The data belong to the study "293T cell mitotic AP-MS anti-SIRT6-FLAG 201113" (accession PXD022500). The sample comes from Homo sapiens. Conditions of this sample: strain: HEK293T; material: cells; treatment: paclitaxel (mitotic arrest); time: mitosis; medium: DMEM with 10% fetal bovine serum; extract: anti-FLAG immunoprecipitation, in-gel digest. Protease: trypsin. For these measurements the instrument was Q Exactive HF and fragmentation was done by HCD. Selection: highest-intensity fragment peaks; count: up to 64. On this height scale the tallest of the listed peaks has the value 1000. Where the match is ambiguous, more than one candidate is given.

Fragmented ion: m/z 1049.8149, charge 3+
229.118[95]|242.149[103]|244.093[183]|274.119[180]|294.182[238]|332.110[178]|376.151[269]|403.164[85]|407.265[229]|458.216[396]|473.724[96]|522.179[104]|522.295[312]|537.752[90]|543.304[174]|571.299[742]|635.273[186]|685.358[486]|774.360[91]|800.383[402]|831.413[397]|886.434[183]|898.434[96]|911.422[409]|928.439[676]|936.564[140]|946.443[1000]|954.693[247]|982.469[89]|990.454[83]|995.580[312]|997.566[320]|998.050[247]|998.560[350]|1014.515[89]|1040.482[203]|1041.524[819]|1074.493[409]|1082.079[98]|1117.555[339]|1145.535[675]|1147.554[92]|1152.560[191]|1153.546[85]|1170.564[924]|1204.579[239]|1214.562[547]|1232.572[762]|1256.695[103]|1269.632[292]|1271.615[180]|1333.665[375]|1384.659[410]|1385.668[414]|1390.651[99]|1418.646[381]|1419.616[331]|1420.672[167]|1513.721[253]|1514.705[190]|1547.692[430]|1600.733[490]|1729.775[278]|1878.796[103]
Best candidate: WRDLPYDQASWESEDVEIQDYDLFK (secure)
Elemental formula: C143H199N33O48; Calculated monoisotopic mass: 3146.4145 Da; Precursor error: +2.6 ppm; Share of listed intensity explained: 77%; Cleavages seen: 20 of 24; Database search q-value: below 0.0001
Fragment annotation: 229.118 DL internal, 242.149 IQ internal, 244.093 DQ internal, 274.119 SW internal, 294.182 y2, 332.110 SED internal, 376.151 PYD internal, 403.164 SWE internal, 407.265 y3, 458.216 b3, 473.724 b7++, 522.179 QDYD internal, 522.295 y4, 537.752 b8++, 543.304 a4, 571.299 b4, 685.358 y5, 774.360 b12++, 800.383 y6, 831.413 b6, 911.422 y7-NH3, 928.439 y7, 946.443 b7, 1041.524 y8, 1074.493 b8, 1145.535 b9, 1152.560 y9-H2O, 1153.546 y9-NH3, 1170.564 y9, 1204.579 a10, 1214.562 b10-H2O, 1232.572 b10, 1269.632 y10, 1384.659 y11, 1385.668 y11 M+1, 1390.651 a11, 1418.646 b11, 1513.721 y12, 1547.692 b12, 1600.733 y13, 1729.775 y14, 1878.796 b15